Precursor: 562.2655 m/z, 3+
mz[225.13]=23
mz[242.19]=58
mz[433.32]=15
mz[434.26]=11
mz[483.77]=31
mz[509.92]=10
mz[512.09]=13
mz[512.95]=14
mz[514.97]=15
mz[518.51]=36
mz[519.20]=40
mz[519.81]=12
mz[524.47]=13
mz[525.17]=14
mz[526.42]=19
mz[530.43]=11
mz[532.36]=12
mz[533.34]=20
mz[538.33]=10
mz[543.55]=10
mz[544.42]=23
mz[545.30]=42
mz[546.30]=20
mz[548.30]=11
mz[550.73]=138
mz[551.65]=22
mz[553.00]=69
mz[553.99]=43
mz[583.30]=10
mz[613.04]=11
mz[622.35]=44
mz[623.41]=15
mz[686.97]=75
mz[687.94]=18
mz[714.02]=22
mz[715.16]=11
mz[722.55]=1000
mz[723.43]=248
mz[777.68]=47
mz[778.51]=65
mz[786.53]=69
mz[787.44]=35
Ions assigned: y10²⁺ (622.35), y11²⁺ +E (686.97), y12²⁺ +A (722.55), y13²⁺ +Q (786.53), b2 +LQ (242.19), b2-NH3 (225.13), b10-NH3²⁺ (550.73)
Candidates, best first:
* LQAESQSEKDMYQK | probable
Precursor error: -1.6 ppm
Share of listed intensity explained: 58%
Bonds covered: 4 of 13
Precursor neutral mass: 1683.775 Da
Order not fixed by the main ion series: S5-K14

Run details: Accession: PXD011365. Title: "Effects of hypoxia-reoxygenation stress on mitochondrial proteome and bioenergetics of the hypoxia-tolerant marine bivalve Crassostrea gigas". The sample derives from Magallana gigas. Conditions of this sample: material: gill mitochondria; extract: phosphoprotein-enriched mitochondrial proteins. Cleavage enzyme: trypsin. The fragment scans are low resolution (about ±0.5 m/z).